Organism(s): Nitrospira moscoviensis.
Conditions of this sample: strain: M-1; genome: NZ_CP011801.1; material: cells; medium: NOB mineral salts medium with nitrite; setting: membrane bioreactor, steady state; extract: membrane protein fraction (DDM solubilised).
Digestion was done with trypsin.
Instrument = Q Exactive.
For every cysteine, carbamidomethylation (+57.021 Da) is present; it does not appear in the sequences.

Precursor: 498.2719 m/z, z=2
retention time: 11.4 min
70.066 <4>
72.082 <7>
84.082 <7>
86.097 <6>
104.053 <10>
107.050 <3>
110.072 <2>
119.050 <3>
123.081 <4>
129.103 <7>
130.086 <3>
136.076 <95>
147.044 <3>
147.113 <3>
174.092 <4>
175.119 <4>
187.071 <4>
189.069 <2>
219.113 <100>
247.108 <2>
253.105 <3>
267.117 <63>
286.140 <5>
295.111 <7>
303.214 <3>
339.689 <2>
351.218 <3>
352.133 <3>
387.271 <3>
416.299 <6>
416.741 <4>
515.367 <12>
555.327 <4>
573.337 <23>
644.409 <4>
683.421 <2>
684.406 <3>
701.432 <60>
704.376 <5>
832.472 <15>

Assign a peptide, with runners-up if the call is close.
YMGEVLRK
Reliability: 0.99

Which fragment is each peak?
* 72.082 = immonium V
* 84.082 = immonium K-NH3
* 86.097 = immonium L/I
* 104.053 = immonium M
* 129.103 = y1-H2O
* 130.086 = y1-NH3
* 136.076 = immonium Y
* 147.113 = y1
* 187.071 = int GE
* 189.069 = int MG
* 267.117 = a2
* 286.140 = int GEV
* 295.111 = b2
* 303.214 = y2
* 351.218 = y6++
* 352.133 = b3
* 416.299 = y3
* 416.741 = y7++
* 515.367 = y4
* 644.409 = y5
* 683.421 = y6-H2O
* 684.406 = y6-NH3
* 701.432 = y6
* 832.472 = y7

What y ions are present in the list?
y1, y2, y3, y4, y5, y6 and y7.